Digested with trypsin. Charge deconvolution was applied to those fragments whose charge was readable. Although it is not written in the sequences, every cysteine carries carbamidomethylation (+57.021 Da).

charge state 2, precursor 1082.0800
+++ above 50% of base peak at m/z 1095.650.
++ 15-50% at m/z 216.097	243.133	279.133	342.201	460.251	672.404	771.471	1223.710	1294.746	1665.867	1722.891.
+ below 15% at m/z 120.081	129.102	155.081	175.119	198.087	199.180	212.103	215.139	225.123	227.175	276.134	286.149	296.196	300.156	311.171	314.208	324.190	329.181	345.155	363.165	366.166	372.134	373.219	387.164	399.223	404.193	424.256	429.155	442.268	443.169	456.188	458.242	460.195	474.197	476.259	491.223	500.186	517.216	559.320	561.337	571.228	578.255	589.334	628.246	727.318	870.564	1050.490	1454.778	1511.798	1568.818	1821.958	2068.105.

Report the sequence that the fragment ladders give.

The neutral mass of the precursor (m/z 1082.0800, 2+) is 2162.145 Da.

Take water plus a proton (19.018) as the start and read the y series from the C-terminus:
y1 175.119: +156.101 = R
y3 373.219: +198.100 = a gap that could be P + T
y4 460.251: +87.032 = S
y5 559.320: +99.069 = V
y6 672.404: +113.084 = L/I
y7 771.471: +99.067 = V
y? 1095.650: +324.179 = an unassigned stretch
y? 1223.710: +128.060 = Q
y? 1294.746: +71.036 = A
y? 1454.778: +160.032 = C(+57.02)
y? 1511.798: +57.020 = G
y? 1568.818: +57.020 = G
y? 1665.867: +97.049 = P
y? 1722.891: +57.024 = G
y? 1821.958: +99.067 = V
Taking the last y ion from MH+ leaves 341.19 = an unassigned stretch

b ladder from the N-terminus, baseline proton = 1.007:
b2 243.133: +242.126 = a gap that could be E + L/I, or K + N
b3 342.201: +99.068 = V

These steps get as far as [242.126 Da]VVGPGGCAQ[324.179 Da]VLVS[198.100 Da]R, leaving the gaps open. Each L may be isoleucine.

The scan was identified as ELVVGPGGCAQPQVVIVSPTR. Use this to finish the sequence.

EL weighs 242.127, for the gap of 242.126.
PQV weighs 324.180, for the gap of 324.179.
PT weighs 198.100, for the gap of 198.100.
Peptide mass: 2162.152 Da (calculated).

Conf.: 99%
Interpreted peaks:
175.119	y1
373.219	y3
460.251	y4
559.320	y5
672.404	y6
771.471	y7
1095.650	y10
1223.710	y11
1294.746	y12
1454.778	y13
1511.798	y14
1568.818	y15
1665.867	y16
1722.891	y17
1821.958	y18
243.133	b2
342.201	b3
225.123	b2-18
324.190	b3-18
215.139	a2
314.208	a3
155.081	GP internal
212.103	GPG internal
311.171	VGPG internal
372.134	PGGC internal
424.256	PQVV internal
443.169	PGGCA internal
571.228	PGGCAQ internal